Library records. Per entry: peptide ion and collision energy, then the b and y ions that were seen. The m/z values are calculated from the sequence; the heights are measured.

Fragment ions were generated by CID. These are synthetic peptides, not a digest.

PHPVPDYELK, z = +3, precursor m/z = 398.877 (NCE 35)
'147.113': 1 y1
'216.124': 7 b4(2+)
'235.119': 8 b2
'260.197': 2 y2
'264.650': 1 b5(2+)
'276.655': 2 y4(2+)
'322.164': 3 b6(2+)
'332.172': 1 b3
'334.169': 1 y5(2+)
'382.695': 100 y6(2+)
'389.239': 2 y3
'431.240': 37 b4
'432.229': 10 y7(2+)
'468.217': 2 b8(2+)
'480.755': 1 y8(2+)
'528.293': 1 b5
'549.285': 1 y9(2+)
'552.303': 3 y4
'643.320': 1 b6
'667.330': 2 y5
'764.383': 9 y6
'806.383': 1 b7
'935.426': 1 b8

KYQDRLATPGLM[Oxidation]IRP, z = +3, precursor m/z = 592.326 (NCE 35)
'193.132': 1 y3(2+)
'268.129': 1 b4(2+)
'272.172': 1 y2
'292.166': 2 b2
'323.191': 1 y5(2+)
'346.180': 2 b5(2+)
'385.256': 2 y3
'400.228': 39 y7(2+)
'402.722': 2 b6(2+)
'420.224': 1 b3
'438.240': 6 b7(2+)
'450.752': 4 y8(2+)
'486.271': 1 y9(2+)
'532.291': 7 y4
'535.251': 16 b4
'537.291': 5 b9(2+)
'565.801': 20 b10(2+)
'620.863': 7 y11(2+)
'622.343': 4 b11(2+)
'645.375': 3 y5
'678.377': 7 y12(2+)
'691.352': 2 b5
'695.861': 3 b12(2+)
'702.397': 10 y6
'742.406': 32 y13(2+)
'752.403': 4 b13(2+)
'799.449': 30 y7
'804.436': 2 b6
'823.938': 100 y14(2+)
'830.454': 7 b14(2+)
'875.473': 4 b7
'900.497': 5 y8
'971.534': 1 y9
'976.521': 6 b8
'1073.574': 1 b9
'1084.618': 1 y10
'1130.595': 1 b10
'1243.679': 1 b11
'1390.715': 1 b12

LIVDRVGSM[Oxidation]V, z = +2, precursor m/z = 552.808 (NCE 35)
'227.175': 21 b2
'265.122': 4 y2
'299.190': 1 b5(2+)
'326.244': 3 b3
'352.154': 8 y3
'377.235': 1 b7(2+)
'390.189': 1 y7(2+)
'409.175': 10 y4
'420.751': 1 b8(2+)
'439.724': 20 y8(2+)
'441.271': 3 b4
'494.268': 28 b9(2+)
'496.266': 3 y9(2+)
'508.244': 10 y5
'597.372': 10 b5
'664.345': 5 y6
'696.440': 21 b6
'753.462': 15 b7
'779.372': 20 y7
'840.494': 5 b8
'878.440': 100 y8
'987.529': 2 b9
'991.524': 2 y9